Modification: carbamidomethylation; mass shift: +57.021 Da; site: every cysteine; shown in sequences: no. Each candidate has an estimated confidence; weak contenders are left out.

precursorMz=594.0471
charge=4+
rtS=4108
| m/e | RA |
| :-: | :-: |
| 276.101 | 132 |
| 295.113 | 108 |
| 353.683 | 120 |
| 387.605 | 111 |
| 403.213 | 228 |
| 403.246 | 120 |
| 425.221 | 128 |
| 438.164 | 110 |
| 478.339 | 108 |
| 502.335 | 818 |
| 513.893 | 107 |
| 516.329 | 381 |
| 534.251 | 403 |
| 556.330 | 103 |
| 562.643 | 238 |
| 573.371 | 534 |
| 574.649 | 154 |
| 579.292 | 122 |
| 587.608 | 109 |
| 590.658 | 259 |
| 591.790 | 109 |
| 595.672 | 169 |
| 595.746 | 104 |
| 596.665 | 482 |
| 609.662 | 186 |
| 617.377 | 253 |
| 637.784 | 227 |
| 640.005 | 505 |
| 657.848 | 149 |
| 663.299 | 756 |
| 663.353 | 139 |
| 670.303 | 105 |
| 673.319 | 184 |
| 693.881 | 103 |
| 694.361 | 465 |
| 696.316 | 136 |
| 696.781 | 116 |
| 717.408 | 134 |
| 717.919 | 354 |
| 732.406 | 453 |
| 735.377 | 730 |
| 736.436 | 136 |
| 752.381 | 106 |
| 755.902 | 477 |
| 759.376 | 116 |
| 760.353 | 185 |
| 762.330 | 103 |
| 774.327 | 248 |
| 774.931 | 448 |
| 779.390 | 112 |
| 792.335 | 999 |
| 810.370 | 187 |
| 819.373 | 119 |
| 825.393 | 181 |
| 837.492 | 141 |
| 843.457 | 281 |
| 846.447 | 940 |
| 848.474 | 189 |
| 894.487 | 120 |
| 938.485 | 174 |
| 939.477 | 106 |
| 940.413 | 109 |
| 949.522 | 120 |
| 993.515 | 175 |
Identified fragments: 502.335 y4, 573.371 y5 +A, 736.436 y6 +Y, 774.931 y13++, 843.457 y14++ +H, 562.643 y14+++, 640.005 y16+++ +MT, 694.361 y17+++ +Y, 819.373 b13++, 438.164 b3-H2O, 637.784 b10-H2O++, 810.370 b13-H2O++
Call: EYYMTHDVRPPFTYATLIR [confident]
Modified residues: none | Monoisotopic mass: 2372.1623 Da | Precursor mass error: -1.3 ppm | Matched intensity: 25% | Cleavages seen: 7 of 18 | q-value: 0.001 | Order taken from the database: E1-Y2, M4-T5, D7-T13, T16-R19

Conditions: The sample material stems from Adineta vaga. The sample: material: whole animal soluble protein extract. Digestion enzyme: trypsin. The data come from timsTOF Pro.